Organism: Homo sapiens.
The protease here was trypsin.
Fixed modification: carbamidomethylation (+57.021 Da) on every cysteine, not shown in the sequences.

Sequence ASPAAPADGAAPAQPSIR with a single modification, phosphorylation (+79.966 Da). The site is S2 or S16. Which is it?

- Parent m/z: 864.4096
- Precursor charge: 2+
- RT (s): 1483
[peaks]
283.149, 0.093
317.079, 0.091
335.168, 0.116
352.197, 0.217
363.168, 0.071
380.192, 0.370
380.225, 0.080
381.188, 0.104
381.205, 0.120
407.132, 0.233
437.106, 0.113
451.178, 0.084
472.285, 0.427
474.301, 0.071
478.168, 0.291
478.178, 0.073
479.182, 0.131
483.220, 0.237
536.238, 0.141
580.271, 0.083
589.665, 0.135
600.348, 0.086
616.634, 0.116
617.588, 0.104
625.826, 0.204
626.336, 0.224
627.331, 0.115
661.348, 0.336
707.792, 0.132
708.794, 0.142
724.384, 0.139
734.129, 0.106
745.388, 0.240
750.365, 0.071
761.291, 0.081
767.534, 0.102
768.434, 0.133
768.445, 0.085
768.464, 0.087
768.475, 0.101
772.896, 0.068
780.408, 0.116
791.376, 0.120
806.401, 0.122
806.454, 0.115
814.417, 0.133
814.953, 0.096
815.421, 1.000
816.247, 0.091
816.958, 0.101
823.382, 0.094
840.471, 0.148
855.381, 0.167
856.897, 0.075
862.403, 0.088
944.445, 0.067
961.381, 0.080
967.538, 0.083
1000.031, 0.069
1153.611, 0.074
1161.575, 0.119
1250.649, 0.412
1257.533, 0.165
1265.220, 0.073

Answer: S2 (AS[+79.9663]PAAPADGAAPAQPSIR). The signal assigned to y4 at 472.285, y14^2 at 661.348 and y13 at 1250.649 is compatible with S2 and not with S16.

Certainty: 99%
Labelled peaks:
ion	m/z
precursor-H3PO4^2	815.421
y4	472.285
y13	1250.649
b5-H3PO4	380.192
y14^2	661.348
b5	478.168
y16^2	745.388
int PADGAA	483.220
b4	407.132
y13^2	625.826
y7	768.434
b10-H3PO4	791.376
b11-H3PO4	862.403
y5	600.348
y10	967.538
b8	761.291
y12	1153.611